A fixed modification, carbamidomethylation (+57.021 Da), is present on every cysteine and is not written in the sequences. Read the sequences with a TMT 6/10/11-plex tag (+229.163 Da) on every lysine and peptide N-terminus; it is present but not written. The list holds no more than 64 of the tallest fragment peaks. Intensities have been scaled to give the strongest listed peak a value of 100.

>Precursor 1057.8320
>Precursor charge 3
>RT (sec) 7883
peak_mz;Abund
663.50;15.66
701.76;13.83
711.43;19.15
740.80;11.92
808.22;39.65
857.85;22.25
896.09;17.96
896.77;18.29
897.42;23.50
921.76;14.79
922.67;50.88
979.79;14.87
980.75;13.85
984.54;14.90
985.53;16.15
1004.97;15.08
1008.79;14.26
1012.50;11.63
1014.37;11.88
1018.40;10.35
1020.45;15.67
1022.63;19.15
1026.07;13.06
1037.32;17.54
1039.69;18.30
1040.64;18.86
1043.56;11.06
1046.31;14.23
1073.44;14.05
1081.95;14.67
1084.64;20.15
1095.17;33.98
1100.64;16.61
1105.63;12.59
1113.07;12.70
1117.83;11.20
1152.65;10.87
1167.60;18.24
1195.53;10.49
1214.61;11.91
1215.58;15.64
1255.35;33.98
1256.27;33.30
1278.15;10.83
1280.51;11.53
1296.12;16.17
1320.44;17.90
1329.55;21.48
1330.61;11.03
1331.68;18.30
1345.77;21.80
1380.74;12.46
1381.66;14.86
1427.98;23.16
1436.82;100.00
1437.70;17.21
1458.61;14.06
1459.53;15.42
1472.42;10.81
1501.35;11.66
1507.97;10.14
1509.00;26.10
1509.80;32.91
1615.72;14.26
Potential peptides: {"APLATGEDDDDEVPDLVENFDEASK and a sodium ion in place of a proton (+21.982 Da), position not fixed by the fragments": 0.40}
Observed mass: 3170.474 Da
Ions assigned:
ion	m/z
y4	663.50
y7	1039.69
y10	1380.74
y12²⁺	808.22
y15²⁺	979.79
y16²⁺	1037.32
b8	984.54
b10	1214.61
b11	1329.55
b12	1458.61
b15²⁺	896.77
b21²⁺	1255.35
b11 isotope	1330.61
b12 isotope	1459.53

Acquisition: Origin (species): Homo sapiens. Cleaved with trypsin. Instrument used: Orbitrap Fusion Lumos. Fragmentation used: CID. Fragment m/z values are accurate only to about 0.5.